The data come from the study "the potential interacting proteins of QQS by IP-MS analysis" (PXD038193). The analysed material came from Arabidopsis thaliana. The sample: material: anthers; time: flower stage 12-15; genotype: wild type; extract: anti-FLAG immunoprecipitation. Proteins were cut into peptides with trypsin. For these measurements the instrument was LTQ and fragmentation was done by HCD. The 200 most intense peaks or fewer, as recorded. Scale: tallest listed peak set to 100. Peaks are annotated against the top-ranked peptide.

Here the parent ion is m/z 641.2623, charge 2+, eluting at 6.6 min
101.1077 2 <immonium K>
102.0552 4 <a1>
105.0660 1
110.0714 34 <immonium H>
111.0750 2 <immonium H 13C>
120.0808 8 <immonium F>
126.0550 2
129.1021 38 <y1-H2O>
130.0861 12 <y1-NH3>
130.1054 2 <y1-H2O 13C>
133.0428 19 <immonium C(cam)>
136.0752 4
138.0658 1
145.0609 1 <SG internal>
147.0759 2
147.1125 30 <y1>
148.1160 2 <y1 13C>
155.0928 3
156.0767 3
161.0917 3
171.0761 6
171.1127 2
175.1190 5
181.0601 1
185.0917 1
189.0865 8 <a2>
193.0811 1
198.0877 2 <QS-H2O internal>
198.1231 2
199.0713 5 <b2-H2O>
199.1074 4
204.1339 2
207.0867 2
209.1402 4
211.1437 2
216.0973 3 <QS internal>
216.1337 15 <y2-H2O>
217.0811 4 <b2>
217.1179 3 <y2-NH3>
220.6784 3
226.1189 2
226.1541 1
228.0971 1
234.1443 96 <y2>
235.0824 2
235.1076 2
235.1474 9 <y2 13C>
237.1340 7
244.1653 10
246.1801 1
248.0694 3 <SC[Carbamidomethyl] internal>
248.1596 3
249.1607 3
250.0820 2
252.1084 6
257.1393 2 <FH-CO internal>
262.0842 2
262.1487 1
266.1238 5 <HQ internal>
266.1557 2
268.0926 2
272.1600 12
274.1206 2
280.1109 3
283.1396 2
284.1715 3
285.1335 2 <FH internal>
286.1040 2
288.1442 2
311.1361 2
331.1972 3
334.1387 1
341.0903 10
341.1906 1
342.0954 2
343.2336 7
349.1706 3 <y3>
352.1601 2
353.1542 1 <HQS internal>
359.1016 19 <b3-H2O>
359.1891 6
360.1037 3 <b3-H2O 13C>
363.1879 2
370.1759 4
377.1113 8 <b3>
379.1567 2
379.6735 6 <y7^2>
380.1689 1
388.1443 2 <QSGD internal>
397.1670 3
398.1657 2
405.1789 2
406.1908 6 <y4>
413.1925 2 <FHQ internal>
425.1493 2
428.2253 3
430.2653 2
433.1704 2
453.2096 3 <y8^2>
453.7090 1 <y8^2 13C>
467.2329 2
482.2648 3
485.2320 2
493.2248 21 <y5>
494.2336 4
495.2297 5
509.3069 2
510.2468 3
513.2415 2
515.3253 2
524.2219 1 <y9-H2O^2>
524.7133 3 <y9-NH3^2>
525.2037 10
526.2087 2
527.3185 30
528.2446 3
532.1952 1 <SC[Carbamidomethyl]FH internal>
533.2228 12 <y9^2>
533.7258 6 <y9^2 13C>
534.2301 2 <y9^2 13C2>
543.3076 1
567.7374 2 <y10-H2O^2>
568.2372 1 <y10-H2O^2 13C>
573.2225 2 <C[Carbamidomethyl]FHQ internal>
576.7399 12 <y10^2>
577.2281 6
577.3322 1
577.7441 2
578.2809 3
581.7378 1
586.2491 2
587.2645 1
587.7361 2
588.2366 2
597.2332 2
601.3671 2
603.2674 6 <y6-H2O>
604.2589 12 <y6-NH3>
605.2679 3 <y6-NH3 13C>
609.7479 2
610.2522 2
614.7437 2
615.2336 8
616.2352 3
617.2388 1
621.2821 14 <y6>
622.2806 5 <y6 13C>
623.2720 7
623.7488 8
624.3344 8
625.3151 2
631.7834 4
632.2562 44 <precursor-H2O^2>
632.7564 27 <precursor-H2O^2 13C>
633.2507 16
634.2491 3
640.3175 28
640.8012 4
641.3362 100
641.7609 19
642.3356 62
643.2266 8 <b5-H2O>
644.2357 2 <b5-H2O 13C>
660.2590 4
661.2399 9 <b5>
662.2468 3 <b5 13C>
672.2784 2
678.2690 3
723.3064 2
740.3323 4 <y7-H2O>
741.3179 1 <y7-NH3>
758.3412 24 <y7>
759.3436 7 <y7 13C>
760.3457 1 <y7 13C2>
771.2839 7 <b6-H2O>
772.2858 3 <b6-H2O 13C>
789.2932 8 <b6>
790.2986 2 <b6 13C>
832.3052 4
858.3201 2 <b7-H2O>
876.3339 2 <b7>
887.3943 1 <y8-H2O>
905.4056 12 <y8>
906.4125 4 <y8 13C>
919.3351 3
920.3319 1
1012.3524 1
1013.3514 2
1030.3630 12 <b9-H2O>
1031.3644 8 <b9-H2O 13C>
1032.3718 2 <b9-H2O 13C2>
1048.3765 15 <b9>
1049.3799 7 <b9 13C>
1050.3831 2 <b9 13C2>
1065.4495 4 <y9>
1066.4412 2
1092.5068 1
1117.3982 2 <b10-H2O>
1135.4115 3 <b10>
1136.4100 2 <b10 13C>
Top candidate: ESC[Carbamidomethyl]FHQSGDSK 0.99
PTMs: carbamidomethylation on C3 | Molecular formula: C51H76N16O21S | Mass error: +0.7 ppm | Explained intensity: 54% | Bonds covered: 10 of 10 | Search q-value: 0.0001